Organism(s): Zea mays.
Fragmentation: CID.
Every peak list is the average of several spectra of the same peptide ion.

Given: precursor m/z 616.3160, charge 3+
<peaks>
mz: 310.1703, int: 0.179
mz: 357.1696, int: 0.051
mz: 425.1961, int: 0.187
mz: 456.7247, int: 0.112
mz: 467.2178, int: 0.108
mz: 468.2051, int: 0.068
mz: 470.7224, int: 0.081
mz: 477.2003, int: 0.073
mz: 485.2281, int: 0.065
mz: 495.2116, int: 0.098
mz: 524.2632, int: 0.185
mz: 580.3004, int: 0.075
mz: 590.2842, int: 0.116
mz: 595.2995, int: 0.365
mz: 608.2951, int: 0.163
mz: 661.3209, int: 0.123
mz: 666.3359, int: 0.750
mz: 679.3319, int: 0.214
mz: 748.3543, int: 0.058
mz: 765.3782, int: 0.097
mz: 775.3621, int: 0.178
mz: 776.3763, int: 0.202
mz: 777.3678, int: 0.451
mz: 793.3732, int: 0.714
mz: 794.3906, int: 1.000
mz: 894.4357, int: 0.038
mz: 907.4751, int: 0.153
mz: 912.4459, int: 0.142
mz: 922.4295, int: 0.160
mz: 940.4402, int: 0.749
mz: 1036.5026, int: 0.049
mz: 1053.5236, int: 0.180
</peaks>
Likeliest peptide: ELDHLANFLQAAVDYK
Assignment confidence: confident
Elemental formula: C84H127N21O26; Bonds covered: 11 of 15; Order not shown by the fragments: E1-H4, Y15-K16
Matched peaks:
- 310.17: y2
- 357.17: internal-AAVD
- 425.20: y3
- 467.22: a4
- 470.72: b8^2
- 477.20: b4-H2O
- 495.21: b4
- 524.26: y4
- 580.30: a5
- 590.28: b5-H2O
- 595.30: y5
- 608.30: b5
- 661.32: b6-H2O
- 666.34: y6
- 679.33: b6
- 765.38: a7
- 775.36: b7-H2O
- 777.37: y7-NH3
- 793.37: b7
- 794.39: y7
- 907.48: y8
- 912.45: a8
- 922.43: b8-H2O
- 940.44: b8
- 1036.50: b9-NH3
- 1053.52: b9